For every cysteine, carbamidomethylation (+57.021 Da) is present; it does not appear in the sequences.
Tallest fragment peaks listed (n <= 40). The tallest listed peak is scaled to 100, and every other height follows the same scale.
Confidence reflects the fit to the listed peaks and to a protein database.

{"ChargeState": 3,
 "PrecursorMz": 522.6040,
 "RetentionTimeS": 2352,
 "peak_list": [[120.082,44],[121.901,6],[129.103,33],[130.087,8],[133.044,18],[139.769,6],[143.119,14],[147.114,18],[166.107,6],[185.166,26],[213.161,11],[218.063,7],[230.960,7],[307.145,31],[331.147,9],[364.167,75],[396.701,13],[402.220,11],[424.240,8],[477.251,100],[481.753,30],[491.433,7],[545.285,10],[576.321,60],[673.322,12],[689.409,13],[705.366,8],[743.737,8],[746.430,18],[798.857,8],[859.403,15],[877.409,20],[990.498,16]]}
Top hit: N(deam)GKKEDFGLVLGCK
Confidence: 80%
Alternative assignments: -
Measured neutral mass: 1564.790 Da
Assignments: 120.08: imm F | 129.10: y1-H2O | 130.09: y1-NH3 | 133.04: imm C(cam) | 147.11: y1 | 185.17: LV-CO internal | 213.16: LV internal | 307.15: y2 | 331.15: LGC internal | 364.17: y3 | 477.25: y4 | 545.29: b10++ | 576.32: y5 | 673.32: b6 | 689.41: y6 | 746.43: y7 | 859.40: b8-H2O | 877.41: b8 | 990.50: b9

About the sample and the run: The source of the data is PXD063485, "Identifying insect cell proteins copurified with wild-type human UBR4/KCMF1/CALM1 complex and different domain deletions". In terms of species, the sample is from Trichoplusia ni. Sample details: strain: High Five cells; material: purified recombinant human UBR4/KCMF1/CALM1 complex with copurified insect proteins; extract: HisTrap affinity and size-exclusion purification. Protease: trypsin. MS/MS on Orbitrap Exploris 480, fragmentation by HCD.